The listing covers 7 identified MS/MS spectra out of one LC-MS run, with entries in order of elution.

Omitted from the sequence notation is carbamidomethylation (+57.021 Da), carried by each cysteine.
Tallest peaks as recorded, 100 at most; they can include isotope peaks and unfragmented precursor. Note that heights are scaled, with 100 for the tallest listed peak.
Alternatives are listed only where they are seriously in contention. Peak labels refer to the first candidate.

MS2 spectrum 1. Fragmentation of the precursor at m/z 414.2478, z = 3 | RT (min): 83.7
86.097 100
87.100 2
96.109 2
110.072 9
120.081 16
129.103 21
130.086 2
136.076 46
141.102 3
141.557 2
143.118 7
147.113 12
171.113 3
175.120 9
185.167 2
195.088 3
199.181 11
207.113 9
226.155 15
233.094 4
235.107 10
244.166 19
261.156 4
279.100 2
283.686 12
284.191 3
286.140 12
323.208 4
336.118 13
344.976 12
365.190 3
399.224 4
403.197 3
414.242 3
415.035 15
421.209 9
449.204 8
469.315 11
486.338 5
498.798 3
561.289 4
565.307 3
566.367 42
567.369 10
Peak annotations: 147.113 = y(1); 244.166 = y(2); 469.315 = y(4); 566.367 = y(5); 283.686 = y(5)++; 279.100 = b(2); 336.118 = b(3); 449.204 = b(4); 129.103 = y(1)-H2O; 130.086 = y(1)-NH3; 226.155 = y(2)-H2O; 421.209 = a(4); 143.118 = int. GI-CO; 171.113 = int. GI; 286.140 = int. DGI; 323.208 = int. PPK; 399.224 = int. DGII; 86.097 = imm L/I; 136.076 = imm Y; 87.100 = imm L/I M+1; 284.191 = y(5)++ M+1; 567.369 = y(5) M+1
Leading candidate: YDGIILPPKPK
Confidence in the match: 99%
Mods: none
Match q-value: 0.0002

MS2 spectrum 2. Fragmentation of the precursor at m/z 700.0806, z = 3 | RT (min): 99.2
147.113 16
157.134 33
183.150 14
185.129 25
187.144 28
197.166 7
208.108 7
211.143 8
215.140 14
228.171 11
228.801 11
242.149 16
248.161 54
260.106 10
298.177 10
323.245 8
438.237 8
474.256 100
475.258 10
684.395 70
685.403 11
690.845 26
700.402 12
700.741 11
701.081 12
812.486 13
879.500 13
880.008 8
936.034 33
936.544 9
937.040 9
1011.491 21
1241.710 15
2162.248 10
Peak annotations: 147.113 = y(1); 248.161 = y(2); 474.256 = y(4); 684.395 = y(6); 812.486 = y(7); 1241.710 = y(11); 879.500 = y(16)++; 936.034 = y(17)++; 228.171 = b(2); 211.143 = b(2)-NH3; 323.245 = b(3)-H2O; 157.134 = int. LA-CO; 185.129 = int. LA; 187.144 = int. TL-CO; 215.140 = int. TL; 242.149 = int. LQ; 475.258 = y(4) M+1; 685.403 = y(6) M+1; 880.008 = y(16)++ M+1; 936.544 = y(17)++ M+1; 937.040 = y(17)++ M+2
Leading candidate: KVLGLAFQSTLQKPIPETK
Confidence in the match: 90%
Mods: none
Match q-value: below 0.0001
Protein: Probable methylcrotonoyl-CoA carboxylase beta chain, mitochondrial (mccc-2, P34385)

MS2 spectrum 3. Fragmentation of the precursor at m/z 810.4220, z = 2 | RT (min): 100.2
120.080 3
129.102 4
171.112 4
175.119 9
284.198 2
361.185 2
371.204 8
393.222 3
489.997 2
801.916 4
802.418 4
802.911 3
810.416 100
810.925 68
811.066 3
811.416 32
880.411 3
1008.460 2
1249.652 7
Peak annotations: 175.119 = y(1); 393.222 = y(3); 1008.460 = y(8); 1249.652 = y(10); 371.204 = b(3); 801.916 = p-NH3++; 120.080 = imm F; 802.418 = p-NH3++ M+1
Leading candidate: RVDKLEEVEEAFR
Confidence in the match: 90%
Mods: none
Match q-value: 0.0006
Protein: Pyruvate carboxylase 1 (pyc-1, O17732)

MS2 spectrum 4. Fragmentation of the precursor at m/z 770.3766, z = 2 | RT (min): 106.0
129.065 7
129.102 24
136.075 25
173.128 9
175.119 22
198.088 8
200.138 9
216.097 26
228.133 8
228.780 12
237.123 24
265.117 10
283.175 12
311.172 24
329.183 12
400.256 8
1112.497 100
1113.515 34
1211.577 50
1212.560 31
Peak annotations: 175.119 = y(1); 1112.497 = y(10); 1211.577 = y(11); 129.065 = b(2); 216.097 = b(3); 329.183 = b(4); 198.088 = b(3)-H2O; 311.172 = b(4)-H2O
Leading candidate: GASIVGSDESFAMIR
Confidence in the match: 90%
Mods: none
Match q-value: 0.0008
Protein: Probable succinyl-CoA:3-ketoacid coenzyme A transferase, mitochondrial (C05C10.3, Q09450)

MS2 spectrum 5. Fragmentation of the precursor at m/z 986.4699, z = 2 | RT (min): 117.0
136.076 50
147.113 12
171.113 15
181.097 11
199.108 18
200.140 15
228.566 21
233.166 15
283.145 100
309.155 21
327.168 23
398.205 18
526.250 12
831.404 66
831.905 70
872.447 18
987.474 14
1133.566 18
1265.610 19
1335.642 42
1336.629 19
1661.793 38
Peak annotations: 147.113 = y(1); 526.250 = y(4); 872.447 = y(7); 1133.566 = y(9); 1335.642 = y(11); 1661.793 = y(14); 831.404 = y(14)++; 283.145 = a(2); 171.113 = int. PT-CO; 181.097 = int. PT-H2O; 199.108 = int. PT; 309.155 = int. PTQ-H2O; 327.168 = int. PTQ; 398.205 = int. PTQA; 136.076 = imm Y; 831.905 = y(14)++ M+1
Leading candidate: YFPTQAMNFAFKDTYK
Confidence in the match: 90%
Mods: none
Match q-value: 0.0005

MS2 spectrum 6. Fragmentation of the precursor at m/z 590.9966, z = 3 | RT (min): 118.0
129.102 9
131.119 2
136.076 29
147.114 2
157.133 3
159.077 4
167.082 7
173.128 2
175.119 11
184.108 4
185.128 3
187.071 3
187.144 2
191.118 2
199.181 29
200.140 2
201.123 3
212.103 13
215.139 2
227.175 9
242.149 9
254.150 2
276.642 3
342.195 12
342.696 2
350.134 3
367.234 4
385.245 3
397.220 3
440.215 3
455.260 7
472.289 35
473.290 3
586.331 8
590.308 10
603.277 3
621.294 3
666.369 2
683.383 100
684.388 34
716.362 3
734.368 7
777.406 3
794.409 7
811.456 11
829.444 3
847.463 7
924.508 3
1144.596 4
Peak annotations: 175.119 = y(1); 472.289 = y(4); 586.331 = y(5); 683.383 = y(6); 342.195 = y(6)++; 1144.596 = y(10); 829.444 = y(15)++; 227.175 = b(2); 385.245 = b(4); 847.463 = b(8); 455.260 = y(4)-NH3; 794.409 = y(7)-NH3; 397.220 = y(7)-H2O++; 367.234 = b(4)-H2O; 199.181 = a(2); 157.133 = int. AI-CO; 159.077 = int. SA; 173.128 = int. LS-CO; 184.108 = int. PN-CO; 185.128 = int. AI; 187.071 = int. EG; 201.123 = int. LS; 212.103 = int. PN; 242.149 = int. LQ; 350.134 = int. EGY; 136.076 = imm Y; 342.696 = y(6)++ M+1; 473.290 = y(4) M+1; 684.388 = y(6) M+1
Leading candidate: LLSAIEGYLQPNPTVR
Confidence in the match: 99%
Mods: none
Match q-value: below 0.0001
Protein: SH3 domain-containing GRB2-like protein B1 (CELE_F35A5.8, Q20005)

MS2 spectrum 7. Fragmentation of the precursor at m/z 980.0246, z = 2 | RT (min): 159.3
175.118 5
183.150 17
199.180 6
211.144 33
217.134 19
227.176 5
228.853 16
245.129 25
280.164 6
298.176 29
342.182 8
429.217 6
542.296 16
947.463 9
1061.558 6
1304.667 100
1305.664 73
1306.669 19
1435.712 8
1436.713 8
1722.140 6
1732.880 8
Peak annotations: 175.118 = y(1); 947.463 = y(7); 1304.667 = y(10); 1435.712 = y(11); 1732.880 = y(14); 227.176 = b(2); 199.180 = a(2); 183.150 = int. PL-CO; 211.144 = int. PL; 217.134 = int. PF-CO; 245.129 = int. PF; 280.164 = int. ISP-H2O; 298.176 = int. ISP; 429.217 = int. ELW; 1305.664 = y(10) M+1; 1306.669 = y(10) M+2; 1436.713 = y(11) M+1
Leading candidate: LISPLMPFISEELWQR
Confidence in the match: 90%
Mods: none
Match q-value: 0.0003
Protein: Valine--tRNA ligase (glp-4, Q9U1Q4)

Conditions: Organism: Caenorhabditis elegans. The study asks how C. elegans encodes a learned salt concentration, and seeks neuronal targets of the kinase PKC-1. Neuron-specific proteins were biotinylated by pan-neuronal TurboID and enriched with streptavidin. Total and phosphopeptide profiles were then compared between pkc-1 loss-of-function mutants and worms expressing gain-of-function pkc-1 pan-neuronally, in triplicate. The sample: material: whole animals, neuronal proteins labelled by TurboID; genotype: pan-neuronal pkc-1(A160E) gain of function; pan-neuronal TurboID; time: young adult; extract: streptavidin-enriched proteins, total peptides. The proteins underwent trypsin digestion. Measured on Q Exactive HF (HCD).